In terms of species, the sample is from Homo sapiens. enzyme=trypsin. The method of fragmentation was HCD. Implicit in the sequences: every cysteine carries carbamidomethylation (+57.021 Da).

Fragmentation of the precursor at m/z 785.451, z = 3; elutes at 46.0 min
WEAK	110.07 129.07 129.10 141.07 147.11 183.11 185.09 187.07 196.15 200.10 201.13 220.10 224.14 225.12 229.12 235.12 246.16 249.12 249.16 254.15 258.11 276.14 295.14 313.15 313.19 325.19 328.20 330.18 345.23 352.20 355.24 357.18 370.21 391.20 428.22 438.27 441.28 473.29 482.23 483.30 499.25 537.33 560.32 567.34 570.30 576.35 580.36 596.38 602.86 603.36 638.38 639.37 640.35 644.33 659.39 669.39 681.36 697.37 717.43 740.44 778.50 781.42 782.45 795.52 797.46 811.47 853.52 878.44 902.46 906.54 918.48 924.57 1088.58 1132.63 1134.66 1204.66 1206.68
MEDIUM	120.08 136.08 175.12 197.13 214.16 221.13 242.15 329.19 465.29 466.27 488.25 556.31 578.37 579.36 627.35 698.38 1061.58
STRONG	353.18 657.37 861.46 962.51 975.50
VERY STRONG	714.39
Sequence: QLQLLKAQLDAAVTFGPSQVAR
Match confidence: 0.99
Calculated mass: 2353.3118 Da; Source protein: Arylsulfatase A (ARSA, P15289); Protein positions: 458-479; Neutral mass: 2353.331 Da
Fragment annotation: imm F = 120.08; y1 = 175.12; internal-VT-H2O = 183.11; internal-PS = 185.09; internal-DA = 187.07; internal-AQ = 200.10; internal-VT = 201.13; a2 = 214.16; internal-TF-CO = 221.13; b2-H2O = 224.14; b2-NH3 = 225.12; internal-LD = 229.12; b2 = 242.15; y2 = 246.16; internal-TF = 249.12; internal-DAA = 258.11; internal-PSQ-H2O = 295.14; internal-PSQ = 313.15; internal-AQL = 313.19; y3-NH3 = 328.20; y6++ = 329.19; y3 = 345.23; b3-H2O = 352.20; b3-NH3 = 353.18; internal-LQL = 355.24; internal-QLD = 357.18; b3 = 370.21; internal-AQLD = 428.22; internal-LKAQ = 441.28; b4-H2O = 465.29; b4-NH3 = 466.27; y4 = 473.29; b4 = 483.30; y5 = 560.32; b10-H2O++ = 567.34; b10++ = 576.35; b5-H2O = 578.37; b5-NH3 = 579.36; b5 = 596.38; b11-H2O++ = 602.86; b11-H2O++ isotope = 603.36; b12-H2O++ = 638.38; y6-H2O = 639.37; y6-NH3 = 640.35; y6 = 657.37; y7-NH3 = 697.37; y7 = 714.39; b7-NH3 = 778.50; b7 = 795.52; y8 = 861.46; b8-NH3 = 906.54; y9 = 962.51; y10 = 1061.58; y11 = 1132.63; b10-NH3 = 1134.66